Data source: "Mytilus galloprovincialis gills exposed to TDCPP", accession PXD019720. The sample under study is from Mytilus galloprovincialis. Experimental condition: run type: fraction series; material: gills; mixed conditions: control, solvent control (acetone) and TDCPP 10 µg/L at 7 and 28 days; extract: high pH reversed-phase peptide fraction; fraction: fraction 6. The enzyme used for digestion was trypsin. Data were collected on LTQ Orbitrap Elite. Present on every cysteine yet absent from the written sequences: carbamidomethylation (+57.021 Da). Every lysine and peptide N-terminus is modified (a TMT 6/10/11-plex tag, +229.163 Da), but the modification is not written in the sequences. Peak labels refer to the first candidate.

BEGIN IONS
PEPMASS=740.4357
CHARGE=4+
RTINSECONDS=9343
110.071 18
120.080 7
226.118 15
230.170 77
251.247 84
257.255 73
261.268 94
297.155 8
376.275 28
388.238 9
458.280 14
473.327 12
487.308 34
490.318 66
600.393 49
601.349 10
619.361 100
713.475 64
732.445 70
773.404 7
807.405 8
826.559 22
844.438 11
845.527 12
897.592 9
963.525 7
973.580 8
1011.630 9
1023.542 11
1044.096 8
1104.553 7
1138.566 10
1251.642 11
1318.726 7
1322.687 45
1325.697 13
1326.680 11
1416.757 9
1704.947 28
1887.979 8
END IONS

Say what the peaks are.
immonium H 110.071
internal PAG 226.118
whole tag 230.170
internal PAGA 297.155
y1 376.275
b2 388.238
b3 487.308
y2 490.318
b4 600.393
y3-H2O 601.349
y3 619.361
b5 713.475
y4 732.445
b6 826.559
y5 845.527
b7 897.592
y7 973.580
b8 1011.630
b14 1704.947

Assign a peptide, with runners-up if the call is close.
#1 GTVIIIANHGDRIDIPAGALLENK (0.99)

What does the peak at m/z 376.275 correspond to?
The peak at m/z 376.275 belongs to y1, i.e. the last residue (K), charge 1+.

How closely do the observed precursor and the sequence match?
Calc. m/z 740.4340, error +2.3 ppm.

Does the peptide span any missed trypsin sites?
Yes, 1: after R12.